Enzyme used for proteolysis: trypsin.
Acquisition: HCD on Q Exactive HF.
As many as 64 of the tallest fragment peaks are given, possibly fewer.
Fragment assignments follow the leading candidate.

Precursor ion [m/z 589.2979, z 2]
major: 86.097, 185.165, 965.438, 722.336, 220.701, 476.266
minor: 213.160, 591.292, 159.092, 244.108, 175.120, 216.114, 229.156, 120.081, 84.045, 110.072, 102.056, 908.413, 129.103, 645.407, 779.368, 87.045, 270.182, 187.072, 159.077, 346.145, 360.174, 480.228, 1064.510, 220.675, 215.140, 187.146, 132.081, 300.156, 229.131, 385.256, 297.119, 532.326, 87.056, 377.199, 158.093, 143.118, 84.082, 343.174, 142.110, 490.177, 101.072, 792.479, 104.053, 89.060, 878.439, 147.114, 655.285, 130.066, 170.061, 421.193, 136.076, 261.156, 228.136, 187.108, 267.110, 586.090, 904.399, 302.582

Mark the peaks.
86.097 → L/I immonium
185.165 → a_2
965.438 → y_8
722.336 → y_6
476.266 → y_4
213.160 → b_2
591.292 → y_5
159.092 → W immonium
244.108 → int GW
175.120 → y_1
216.114 → int GW-CO
908.413 → y_7
270.182 → b_3
346.145 → int MDV
360.174 → y_3-NH3
1064.510 → y_9
229.131 → y_2-NH3
377.199 → y_3
158.093 → y_1-NH3
490.177 → int GWMD
104.053 → M immonium

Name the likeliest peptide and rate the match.
LVGWMDVMAR 99%

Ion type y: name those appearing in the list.
y1, y3, y4, y5, y6, y7, y8 and y9.

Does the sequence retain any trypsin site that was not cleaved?
Zero missed sites.

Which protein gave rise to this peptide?
Rhoptry neck protein RON5 (TGVEG_311470, A0A125YSX9), residues 641 to 650 (not unique: other genes encoding it, 1).

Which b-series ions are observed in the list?
b2 and b3.